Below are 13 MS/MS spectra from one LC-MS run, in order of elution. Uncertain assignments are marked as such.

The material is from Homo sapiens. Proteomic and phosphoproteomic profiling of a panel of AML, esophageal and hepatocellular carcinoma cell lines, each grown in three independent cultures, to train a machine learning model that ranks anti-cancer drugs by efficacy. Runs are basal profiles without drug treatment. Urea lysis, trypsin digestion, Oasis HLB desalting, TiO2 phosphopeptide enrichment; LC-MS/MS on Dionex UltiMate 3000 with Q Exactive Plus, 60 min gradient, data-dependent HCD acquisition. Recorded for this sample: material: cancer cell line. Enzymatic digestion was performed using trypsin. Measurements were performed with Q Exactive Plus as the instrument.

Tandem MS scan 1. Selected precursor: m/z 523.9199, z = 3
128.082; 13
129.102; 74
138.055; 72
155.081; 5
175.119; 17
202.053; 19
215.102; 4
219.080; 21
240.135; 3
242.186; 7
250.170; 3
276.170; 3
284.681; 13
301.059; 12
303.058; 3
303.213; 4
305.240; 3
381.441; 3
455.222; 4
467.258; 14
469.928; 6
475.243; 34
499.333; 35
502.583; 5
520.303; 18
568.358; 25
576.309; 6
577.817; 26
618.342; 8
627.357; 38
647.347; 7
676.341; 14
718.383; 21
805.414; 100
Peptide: AM[+15.9949]VDSQQKS[+79.9663]PVKR - near certain, 99%
Matched peaks:
128.082; 13 = none
129.102; 74 = none
138.055; 72 = none
155.081; 5 = b2-CH4SO
175.119; 17 = y1
202.053; 19 = none
215.102; 4 = none
219.080; 21 = b2
240.135; 3 = none
242.186; 7 = none
250.170; 3 = y4++
276.170; 3 = none
284.681; 13 = y5-H3PO4++
301.059; 12 = none
303.058; 3 = none
303.213; 4 = y2
305.240; 3 = none
381.441; 3 = none
455.222; 4 = none
467.258; 14 = none
469.928; 6 = none
475.243; 34 = none
499.333; 35 = y4
502.583; 5 = p-CH4SO+++
520.303; 18 = y9-H3PO4++
568.358; 25 = y5-H3PO4
576.309; 6 = none
577.817; 26 = y10-H3PO4++
618.342; 8 = none
627.357; 38 = y11-H3PO4++
647.347; 7 = none
676.341; 14 = y11++
718.383; 21 = none
805.414; 100 = none

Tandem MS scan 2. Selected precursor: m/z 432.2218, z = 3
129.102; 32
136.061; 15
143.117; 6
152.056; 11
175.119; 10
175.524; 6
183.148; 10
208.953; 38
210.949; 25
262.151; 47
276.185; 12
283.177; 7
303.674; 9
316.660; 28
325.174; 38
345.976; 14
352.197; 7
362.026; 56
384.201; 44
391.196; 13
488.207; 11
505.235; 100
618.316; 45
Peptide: not identified

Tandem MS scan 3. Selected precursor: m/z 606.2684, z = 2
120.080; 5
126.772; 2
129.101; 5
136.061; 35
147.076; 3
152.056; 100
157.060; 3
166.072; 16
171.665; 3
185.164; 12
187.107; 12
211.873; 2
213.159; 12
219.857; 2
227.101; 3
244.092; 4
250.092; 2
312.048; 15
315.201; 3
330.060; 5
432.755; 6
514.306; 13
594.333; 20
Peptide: not identified

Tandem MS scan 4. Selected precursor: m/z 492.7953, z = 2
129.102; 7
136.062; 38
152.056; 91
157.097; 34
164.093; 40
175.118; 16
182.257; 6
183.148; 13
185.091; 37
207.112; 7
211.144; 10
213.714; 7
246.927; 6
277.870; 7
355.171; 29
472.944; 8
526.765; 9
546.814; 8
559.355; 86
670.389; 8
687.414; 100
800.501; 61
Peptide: SPLQSVVVR - very likely, 90%
Matched peaks:
129.102; 7 = none
136.062; 38 = none
152.056; 91 = none
157.097; 34 = a2
164.093; 40 = none
175.118; 16 = y1
182.257; 6 = none
183.148; 13 = PL-CO internal
185.091; 37 = b2
207.112; 7 = none
211.144; 10 = PL internal
213.714; 7 = none
246.927; 6 = none
277.870; 7 = none
355.171; 29 = none
472.944; 8 = none
526.765; 9 = none
546.814; 8 = none
559.355; 86 = y5
670.389; 8 = y6-NH3
687.414; 100 = y6
800.501; 61 = y7

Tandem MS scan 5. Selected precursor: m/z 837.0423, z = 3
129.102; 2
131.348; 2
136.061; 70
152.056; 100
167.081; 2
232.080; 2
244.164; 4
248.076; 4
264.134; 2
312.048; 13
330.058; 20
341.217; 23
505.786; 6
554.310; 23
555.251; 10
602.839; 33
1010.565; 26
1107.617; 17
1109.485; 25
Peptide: AAS[+79.9663]SDQLRDNS[+79.9663]PPPAFKPEPPK - long shot, 25% or AASS[+79.9663]DQLRDNS[+79.9663]PPPAFKPEPPK - long shot, 25% or AAS[+79.9663]S[+79.9663]DQLRDNSPPPAFKPEPPK - long shot, 5%
Matched peaks for the leading candidate:
129.102; 2 = y1-H2O
131.348; 2 = none
136.061; 70 = none
152.056; 100 = none
167.081; 2 = none
232.080; 2 = none
244.164; 4 = y2
248.076; 4 = none
264.134; 2 = none
312.048; 13 = none
330.058; 20 = none
341.217; 23 = y3
505.786; 6 = y9++
554.310; 23 = y10++
555.251; 10 = none
602.839; 33 = y11++
1010.565; 26 = y9
1107.617; 17 = y10
1109.485; 25 = none

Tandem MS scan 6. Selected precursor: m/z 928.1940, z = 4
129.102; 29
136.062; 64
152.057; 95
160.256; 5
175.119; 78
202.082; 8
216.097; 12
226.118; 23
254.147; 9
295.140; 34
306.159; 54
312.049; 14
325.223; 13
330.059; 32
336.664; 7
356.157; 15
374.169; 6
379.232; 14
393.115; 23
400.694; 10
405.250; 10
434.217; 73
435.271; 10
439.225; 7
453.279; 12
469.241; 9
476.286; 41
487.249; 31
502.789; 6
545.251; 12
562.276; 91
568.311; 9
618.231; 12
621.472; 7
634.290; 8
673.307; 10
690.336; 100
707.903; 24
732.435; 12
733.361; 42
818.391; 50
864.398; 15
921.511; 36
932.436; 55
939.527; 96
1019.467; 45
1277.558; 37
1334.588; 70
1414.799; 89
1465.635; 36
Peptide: ISQSAPVKQPPPLAPQS[+79.9663]PQGGVMGGSNSNQQQQMR - very likely, 90%
Matched peaks:
129.102; 29 = none
136.062; 64 = none
152.057; 95 = none
160.256; 5 = none
175.119; 78 = y1
202.082; 8 = SN internal
216.097; 12 = SQ internal
226.118; 23 = QP internal
254.147; 9 = none
295.140; 34 = none
306.159; 54 = y2
312.049; 14 = none
325.223; 13 = PVK internal
330.059; 32 = none
336.664; 7 = none
356.157; 15 = none
374.169; 6 = SQSA internal
379.232; 14 = PPLA internal
393.115; 23 = PQS[+79.9663] internal
400.694; 10 = none
405.250; 10 = PPPL internal
434.217; 73 = y3
435.271; 10 = none
439.225; 7 = none
453.279; 12 = PVKQ internal
469.241; 9 = b5-H2O
476.286; 41 = PPPLA internal
487.249; 31 = b5
502.789; 6 = none
545.251; 12 = y4-NH3
562.276; 91 = y4
568.311; 9 = none
618.231; 12 = PQS[+79.9663]PQ internal
621.472; 7 = none
634.290; 8 = none
673.307; 10 = y5-NH3
690.336; 100 = y5
707.903; 24 = b14++
732.435; 12 = none
733.361; 42 = none
818.391; 50 = y6
864.398; 15 = none
921.511; 36 = b9-H2O
932.436; 55 = y7
939.527; 96 = b9
1019.467; 45 = y8
1277.558; 37 = y11
1334.588; 70 = y12
1414.799; 89 = b14
1465.635; 36 = y13

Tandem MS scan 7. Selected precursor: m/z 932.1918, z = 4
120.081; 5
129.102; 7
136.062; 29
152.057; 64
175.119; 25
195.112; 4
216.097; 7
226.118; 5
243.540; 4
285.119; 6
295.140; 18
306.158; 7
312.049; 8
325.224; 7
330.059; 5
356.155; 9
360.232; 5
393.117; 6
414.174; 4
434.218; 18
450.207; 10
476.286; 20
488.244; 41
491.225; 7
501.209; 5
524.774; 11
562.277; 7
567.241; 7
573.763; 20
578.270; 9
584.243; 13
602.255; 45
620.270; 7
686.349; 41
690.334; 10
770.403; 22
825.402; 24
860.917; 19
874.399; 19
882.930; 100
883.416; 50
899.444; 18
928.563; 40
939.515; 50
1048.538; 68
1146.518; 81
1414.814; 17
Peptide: ISQSAPVKQPPPLAPQS[+79.9663]PQGGVM[+15.9949]GGSNSNQQQQMR - long shot, 25% or ISQSAPVKQPPPLAPQSPQGGVM[+15.9949]GGSNS[+79.9663]NQQQQMR - long shot, 20% or ISQSAPVKQPPPLAPQSPQGGVM[+15.9949]GGS[+79.9663]NSNQQQQMR - long shot, 10%
Matched peaks for the leading candidate:
120.081; 5 = none
129.102; 7 = none
136.062; 29 = none
152.057; 64 = none
175.119; 25 = y1
195.112; 4 = none
216.097; 7 = none
226.118; 5 = none
243.540; 4 = none
285.119; 6 = none
295.140; 18 = none
306.158; 7 = y2
312.049; 8 = none
325.224; 7 = none
330.059; 5 = none
356.155; 9 = none
360.232; 5 = none
393.117; 6 = none
414.174; 4 = none
434.218; 18 = y3
450.207; 10 = none
476.286; 20 = none
488.244; 41 = none
491.225; 7 = none
501.209; 5 = none
524.774; 11 = none
562.277; 7 = y4
567.241; 7 = none
573.763; 20 = none
578.270; 9 = none
584.243; 13 = none
602.255; 45 = none
620.270; 7 = none
686.349; 41 = none
690.334; 10 = y5
770.403; 22 = none
825.402; 24 = none
860.917; 19 = none
874.399; 19 = none
882.930; 100 = none
883.416; 50 = none
899.444; 18 = none
928.563; 40 = none
939.515; 50 = none
1048.538; 68 = none
1146.518; 81 = none
1414.814; 17 = b14

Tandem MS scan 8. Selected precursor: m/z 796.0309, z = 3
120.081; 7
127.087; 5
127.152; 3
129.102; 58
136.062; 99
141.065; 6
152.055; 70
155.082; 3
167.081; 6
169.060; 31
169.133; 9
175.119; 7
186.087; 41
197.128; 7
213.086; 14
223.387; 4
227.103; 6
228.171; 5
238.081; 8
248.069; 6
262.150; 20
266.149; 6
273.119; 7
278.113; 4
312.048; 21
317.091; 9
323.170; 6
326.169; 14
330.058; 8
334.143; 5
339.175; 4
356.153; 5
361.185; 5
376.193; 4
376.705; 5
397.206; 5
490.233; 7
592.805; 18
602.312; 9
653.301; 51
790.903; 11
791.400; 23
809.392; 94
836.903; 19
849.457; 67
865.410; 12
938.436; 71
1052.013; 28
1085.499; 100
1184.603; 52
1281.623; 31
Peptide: GQSTGKGPPQS[+79.9663]PVFEGVYNNSR - near certain, 98%
Matched peaks:
120.081; 7 = Imm-F
127.087; 5 = GP-CO internal
127.152; 3 = none
129.102; 58 = none
136.062; 99 = none
141.065; 6 = none
152.055; 70 = none
155.082; 3 = GP internal
167.081; 6 = none
169.060; 31 = b2-NH3
169.133; 9 = PV-CO internal
175.119; 7 = y1
186.087; 41 = b2
197.128; 7 = PV internal
213.086; 14 = none
223.387; 4 = none
227.103; 6 = none
228.171; 5 = none
238.081; 8 = none
248.069; 6 = none
262.150; 20 = y2
266.149; 6 = none
273.119; 7 = b3
278.113; 4 = YN internal
312.048; 21 = none
317.091; 9 = none
323.170; 6 = PPQ internal
326.169; 14 = none
330.058; 8 = none
334.143; 5 = none
339.175; 4 = none
356.153; 5 = b4-H2O
361.185; 5 = none
376.193; 4 = y3
376.705; 5 = none
397.206; 5 = none
490.233; 7 = y4
592.805; 18 = none
602.312; 9 = b13-H3PO4++
653.301; 51 = y5
790.903; 11 = none
791.400; 23 = none
809.392; 94 = y7
836.903; 19 = y15-H3PO4++
849.457; 67 = none
865.410; 12 = y16-H3PO4++
938.436; 71 = y8
1052.013; 28 = y20-H3PO4++
1085.499; 100 = y9
1184.603; 52 = none
1281.623; 31 = y11

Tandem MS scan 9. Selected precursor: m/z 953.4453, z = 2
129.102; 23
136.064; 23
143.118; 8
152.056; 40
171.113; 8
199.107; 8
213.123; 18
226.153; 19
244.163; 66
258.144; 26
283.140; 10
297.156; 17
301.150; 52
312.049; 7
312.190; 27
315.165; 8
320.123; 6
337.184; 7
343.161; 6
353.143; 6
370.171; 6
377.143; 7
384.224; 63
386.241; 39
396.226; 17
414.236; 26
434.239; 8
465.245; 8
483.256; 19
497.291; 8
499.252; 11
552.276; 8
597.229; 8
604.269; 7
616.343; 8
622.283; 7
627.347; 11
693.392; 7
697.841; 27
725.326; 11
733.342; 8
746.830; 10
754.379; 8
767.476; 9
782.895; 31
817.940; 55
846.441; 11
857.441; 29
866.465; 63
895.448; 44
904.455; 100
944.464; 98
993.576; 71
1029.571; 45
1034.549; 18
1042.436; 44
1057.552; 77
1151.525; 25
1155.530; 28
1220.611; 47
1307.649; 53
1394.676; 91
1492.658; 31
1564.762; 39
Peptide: SGVGLSSYLSTEKDAS[+79.9663]PK - near certain, 99%
Matched peaks:
129.102; 23 = y1-H2O
136.064; 23 = none
143.118; 8 = GL-CO internal
152.056; 40 = none
171.113; 8 = GL internal
199.107; 8 = none
213.123; 18 = none
226.153; 19 = none
244.163; 66 = y2
258.144; 26 = EK internal
283.140; 10 = b4-H2O
297.156; 17 = none
301.150; 52 = b4
312.049; 7 = none
312.190; 27 = none
315.165; 8 = KDA internal
320.123; 6 = none
337.184; 7 = none
343.161; 6 = none
353.143; 6 = none
370.171; 6 = none
377.143; 7 = none
384.224; 63 = y4-H3PO4
386.241; 39 = a5
396.226; 17 = b5-H2O
414.236; 26 = b5
434.239; 8 = none
465.245; 8 = none
483.256; 19 = b6-H2O
497.291; 8 = none
499.252; 11 = y5-H3PO4
552.276; 8 = none
597.229; 8 = y5
604.269; 7 = none
616.343; 8 = none
622.283; 7 = none
627.347; 11 = y6-H3PO4
693.392; 7 = none
697.841; 27 = y13-H3PO4++
725.326; 11 = y6
733.342; 8 = b8-H2O
746.830; 10 = y13++
754.379; 8 = y14-H3PO4++
767.476; 9 = none
782.895; 31 = y15-H3PO4++
817.940; 55 = none
846.441; 11 = b9-H2O
857.441; 29 = y8-H3PO4
866.465; 63 = none
895.448; 44 = none
904.455; 100 = p-H3PO4++
944.464; 98 = y9-H3PO4
993.576; 71 = none
1029.571; 45 = none
1034.549; 18 = none
1042.436; 44 = y9
1057.552; 77 = y10-H3PO4
1151.525; 25 = none
1155.530; 28 = y10
1220.611; 47 = y11-H3PO4
1307.649; 53 = y12-H3PO4
1394.676; 91 = y13-H3PO4
1492.658; 31 = y13
1564.762; 39 = b16-H3PO4

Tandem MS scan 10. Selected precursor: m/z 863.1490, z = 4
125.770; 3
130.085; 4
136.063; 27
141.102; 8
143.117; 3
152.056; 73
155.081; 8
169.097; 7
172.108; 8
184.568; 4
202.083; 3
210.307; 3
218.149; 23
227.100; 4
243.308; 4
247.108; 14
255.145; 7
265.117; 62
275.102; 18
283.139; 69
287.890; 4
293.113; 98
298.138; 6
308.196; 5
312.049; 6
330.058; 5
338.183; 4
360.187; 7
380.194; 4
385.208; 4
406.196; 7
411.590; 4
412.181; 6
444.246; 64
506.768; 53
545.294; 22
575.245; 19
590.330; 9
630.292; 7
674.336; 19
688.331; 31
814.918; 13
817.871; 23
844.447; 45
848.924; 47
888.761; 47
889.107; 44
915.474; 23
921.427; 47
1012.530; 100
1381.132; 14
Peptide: EYIPGQPPLSQSSDSS[+79.9663]PTRNSEPAGLETPEAK - long shot, 35% or EYIPGQPPLSQSS[+79.9663]DSSPTRNSEPAGLETPEAK - long shot, 15% or EYIPGQPPLSQS[+79.9663]SDSSPTRNSEPAGLETPEAK - long shot, 15% or EYIPGQPPLS[+79.9663]QSSDSSPTRNSEPAGLETPEAK - long shot, 15%
Matched peaks for the leading candidate:
125.770; 3 = none
130.085; 4 = y1-NH3
136.063; 27 = none
141.102; 8 = PA-CO internal
143.117; 3 = none
152.056; 73 = none
155.081; 8 = PG internal
169.097; 7 = PA internal
172.108; 8 = none
184.568; 4 = none
202.083; 3 = NS internal
210.307; 3 = none
218.149; 23 = y2
227.100; 4 = EP internal
243.308; 4 = none
247.108; 14 = none
255.145; 7 = none
265.117; 62 = a2
275.102; 18 = b2-H2O
283.139; 69 = PGQ internal
287.890; 4 = none
293.113; 98 = b2
298.138; 6 = EPA internal
308.196; 5 = PPL internal
312.049; 6 = none
330.058; 5 = none
338.183; 4 = none
360.187; 7 = none
380.194; 4 = PGQP internal
385.208; 4 = y7-H2O++
406.196; 7 = b3
411.590; 4 = none
412.181; 6 = none
444.246; 64 = y4
506.768; 53 = y10++
545.294; 22 = y5
575.245; 19 = none
590.330; 9 = PGQPPL internal
630.292; 7 = none
674.336; 19 = y6
688.331; 31 = b6
814.918; 13 = none
817.871; 23 = none
844.447; 45 = y8
848.924; 47 = y16++
888.761; 47 = none
889.107; 44 = none
915.474; 23 = y9
921.427; 47 = y26+++
1012.530; 100 = y10
1381.132; 14 = none

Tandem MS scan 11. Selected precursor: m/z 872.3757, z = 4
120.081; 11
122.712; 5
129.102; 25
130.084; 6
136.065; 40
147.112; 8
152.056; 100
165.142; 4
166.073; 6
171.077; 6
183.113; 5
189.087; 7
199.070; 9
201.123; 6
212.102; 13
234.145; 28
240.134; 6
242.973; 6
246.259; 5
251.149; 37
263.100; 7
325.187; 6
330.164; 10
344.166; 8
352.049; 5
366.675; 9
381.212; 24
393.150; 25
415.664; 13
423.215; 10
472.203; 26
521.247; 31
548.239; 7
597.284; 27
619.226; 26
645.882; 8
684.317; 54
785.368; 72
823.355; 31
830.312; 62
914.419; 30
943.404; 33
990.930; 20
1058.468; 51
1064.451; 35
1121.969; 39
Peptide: LHS[+79.9663]SNPNLSTLDFGEEKNYSDGSETSSEFSK - toss-up, 60% or LHSS[+79.9663]NPNLSTLDFGEEKNYSDGSETSSEFSK - toss-up, 40%
Matched peaks for the leading candidate:
120.081; 11 = Imm-F
122.712; 5 = none
129.102; 25 = y1-H2O
130.084; 6 = y1-NH3
136.065; 40 = none
147.112; 8 = y1
152.056; 100 = none
165.142; 4 = none
166.073; 6 = none
171.077; 6 = ST-H2O internal
183.113; 5 = LS-H2O internal
189.087; 7 = ST internal
199.070; 9 = none
201.123; 6 = LS internal
212.102; 13 = NP internal
234.145; 28 = y2
240.134; 6 = none
242.973; 6 = none
246.259; 5 = none
251.149; 37 = b2
263.100; 7 = DF internal
325.187; 6 = PNL internal
330.164; 10 = TLD internal
344.166; 8 = none
352.049; 5 = none
366.675; 9 = b7-H3PO4++
381.212; 24 = y3
393.150; 25 = none
415.664; 13 = b7++
423.215; 10 = b8-H3PO4++
472.203; 26 = b8++
521.247; 31 = b5-H3PO4
548.239; 7 = none
597.284; 27 = y5
619.226; 26 = b5
645.882; 8 = none
684.317; 54 = y6
785.368; 72 = y7
823.355; 31 = none
830.312; 62 = b7
914.419; 30 = y8
943.404; 33 = b8
990.930; 20 = y18++
1058.468; 51 = y10
1064.451; 35 = y19++
1121.969; 39 = y20++

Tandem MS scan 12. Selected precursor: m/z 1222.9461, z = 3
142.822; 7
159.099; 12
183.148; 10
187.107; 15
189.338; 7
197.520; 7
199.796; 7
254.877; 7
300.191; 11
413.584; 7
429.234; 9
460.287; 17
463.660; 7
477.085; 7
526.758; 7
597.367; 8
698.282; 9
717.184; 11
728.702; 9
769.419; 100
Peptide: SVIEPLPVTPTRDVATSPIS[+79.9663]PTENNTTPPDALTR - long shot, 15% or SVIEPLPVTPTRDVATS[+79.9663]PISPTENNTTPPDALTR - long shot, 15% or SVIEPLPVT[+79.9663]PTRDVATSPISPTENNTTPPDALTR - long shot, 10% or SVIEPLPVTPTRDVATSPISPTENNTT[+79.9663]PPDALTR - long shot, 10%
Matched peaks for the leading candidate:
142.822; 7 = none
159.099; 12 = none
183.148; 10 = none
187.107; 15 = b2
189.338; 7 = none
197.520; 7 = none
199.796; 7 = none
254.877; 7 = none
300.191; 11 = b3
413.584; 7 = none
429.234; 9 = b4
460.287; 17 = y4
463.660; 7 = none
477.085; 7 = none
526.758; 7 = none
597.367; 8 = none
698.282; 9 = none
717.184; 11 = none
728.702; 9 = none
769.419; 100 = y7

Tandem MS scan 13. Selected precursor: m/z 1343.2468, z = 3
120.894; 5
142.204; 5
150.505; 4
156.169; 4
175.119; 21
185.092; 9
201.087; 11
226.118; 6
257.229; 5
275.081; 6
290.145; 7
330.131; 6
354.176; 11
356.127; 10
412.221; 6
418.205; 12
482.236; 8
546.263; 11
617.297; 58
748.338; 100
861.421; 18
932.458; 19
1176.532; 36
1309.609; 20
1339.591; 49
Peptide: [+42.0106]-AAEEPQQQKQEPLGSDS[+79.9663]EGVNC[+57.0215]LAYDEAIMAQQDR - toss-up, 45% or [+42.0106]-AAEEPQQQKQEPLGS[+79.9663]DSEGVNC[+57.0215]LAYDEAIMAQQDR - toss-up, 45%
Matched peaks for the leading candidate:
120.894; 5 = none
142.204; 5 = none
150.505; 4 = none
156.169; 4 = none
175.119; 21 = y1
185.092; 9 = b2
201.087; 11 = AE internal
226.118; 6 = PQ internal
257.229; 5 = none
275.081; 6 = NC[+57.0215] internal
290.145; 7 = y2
330.131; 6 = AEE internal
354.176; 11 = PQQ internal
356.127; 10 = none
412.221; 6 = none
418.205; 12 = y3
482.236; 8 = PQQQ internal
546.263; 11 = y4
617.297; 58 = y5
748.338; 100 = y6
861.421; 18 = y7
932.458; 19 = y8
1176.532; 36 = y10
1309.609; 20 = b11
1339.591; 49 = y11